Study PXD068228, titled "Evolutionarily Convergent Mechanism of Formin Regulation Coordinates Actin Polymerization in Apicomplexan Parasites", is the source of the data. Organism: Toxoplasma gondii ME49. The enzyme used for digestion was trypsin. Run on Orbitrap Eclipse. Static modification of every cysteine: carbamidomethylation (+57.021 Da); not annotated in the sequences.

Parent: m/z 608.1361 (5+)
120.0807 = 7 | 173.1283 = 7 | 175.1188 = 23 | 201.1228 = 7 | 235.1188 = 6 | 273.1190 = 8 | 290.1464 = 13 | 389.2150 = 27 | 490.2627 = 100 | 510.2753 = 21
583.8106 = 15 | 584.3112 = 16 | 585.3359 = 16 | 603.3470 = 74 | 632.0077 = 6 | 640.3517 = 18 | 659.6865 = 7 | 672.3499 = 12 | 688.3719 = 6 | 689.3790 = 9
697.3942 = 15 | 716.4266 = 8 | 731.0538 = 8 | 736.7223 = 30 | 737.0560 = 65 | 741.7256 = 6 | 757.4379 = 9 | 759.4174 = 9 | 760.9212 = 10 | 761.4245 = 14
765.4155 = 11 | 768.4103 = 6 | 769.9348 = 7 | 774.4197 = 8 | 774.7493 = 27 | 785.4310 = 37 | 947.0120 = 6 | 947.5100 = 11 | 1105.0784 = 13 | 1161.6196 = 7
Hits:
1. RPFEAAIPHFILQKEDTVDLLLTVDR | 99%
Modified residues: none | Formula: C139H222N36O40 | Monoisotopic mass: 3035.6444 Da | Mass error: -0.1 ppm | Matched intensity: 82% | Bond coverage: 14 of 25 | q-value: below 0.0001 | Species: Toxoplasma gondii | Measured neutral mass: 3035.644 Da
Interpreted peaks: {"120.0807": "F immonium", "173.1283": "internal-TV-CO", "175.1188": "y1", "201.1228": "internal-TV", "235.1188": "internal-PH", "273.1190": "y2-NH3", "290.1464": "y2", "389.2150": "y3", "490.2627": "y4", "510.2753": "b9^2", "583.8106": "b10^2", "584.3112": "b10^2 M+1", "585.3359": "y5-H2O", "603.3470": "y5", "640.3517": "b11^2", "672.3499": "b6", "716.4266": "y6", "736.7223": "b19^3", "737.0560": "b19^3 M+1", "757.4379": "a7", "760.9212": "b13^2", "761.4245": "b13^2 M+1", "768.4103": "b7-NH3", "774.4197": "b20^3", "785.4310": "b7", "947.0120": "b16^2", "947.5100": "b16^2 M+1"}